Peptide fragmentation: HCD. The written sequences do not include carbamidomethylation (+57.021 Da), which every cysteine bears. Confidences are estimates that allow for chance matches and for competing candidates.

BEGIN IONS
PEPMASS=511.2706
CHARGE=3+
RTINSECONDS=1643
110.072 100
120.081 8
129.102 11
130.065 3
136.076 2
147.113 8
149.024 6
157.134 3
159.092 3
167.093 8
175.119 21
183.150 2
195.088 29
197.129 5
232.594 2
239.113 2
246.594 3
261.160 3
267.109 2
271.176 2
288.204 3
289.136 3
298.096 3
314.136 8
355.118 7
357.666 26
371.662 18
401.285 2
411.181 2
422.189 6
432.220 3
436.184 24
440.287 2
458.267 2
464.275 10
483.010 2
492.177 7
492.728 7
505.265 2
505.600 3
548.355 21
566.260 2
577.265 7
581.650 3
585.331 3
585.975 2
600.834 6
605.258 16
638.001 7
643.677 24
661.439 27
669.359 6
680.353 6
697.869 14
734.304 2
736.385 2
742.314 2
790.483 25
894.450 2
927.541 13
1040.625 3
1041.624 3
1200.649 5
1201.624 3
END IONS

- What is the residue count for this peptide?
  Its length is 12 residues.

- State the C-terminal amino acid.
  Arginine [R].

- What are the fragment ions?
  y1 +R 175.119
y2 +L 288.204
y3 +L 401.285
y4 +F 548.355
y5 +I 661.439
y6 +E 790.483
y7 +H 927.541
y7²⁺ 464.275
y8 +L 1040.625
y9 +C 1200.649
y9²⁺ 600.834
y10²⁺ +H 669.359
y11²⁺ +G 697.869
b2 +HG 195.088
b4 +HC 492.177
b4²⁺ 246.594
b5 +L 605.258
b6 +H 742.314
b6²⁺ 371.662
b7²⁺ +E 436.184
b8²⁺ +I 492.728
b9²⁺ +F 566.260
y2-NH3 271.176
b3-H2O 314.136
a2 167.093
a5 577.265
precursor-H2O³⁺ 505.265
precursor-NH3³⁺ 505.600
int(HE-CO) 239.113
int(IF) 261.160
int(HE) 267.109
int(HC) 298.096
int(GHC) 355.118
int(HCL) 411.181
Imm-H 110.072
Imm-F 120.081
y8 M+1 1041.624

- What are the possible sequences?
  HGHCLHEIFLLR
Reliability: confident, 99%
Alternative assignments: none

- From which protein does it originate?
  Alkyldihydroxyacetonephosphate synthase, peroxisomal (AGPS, O00116), residues 187 to 198.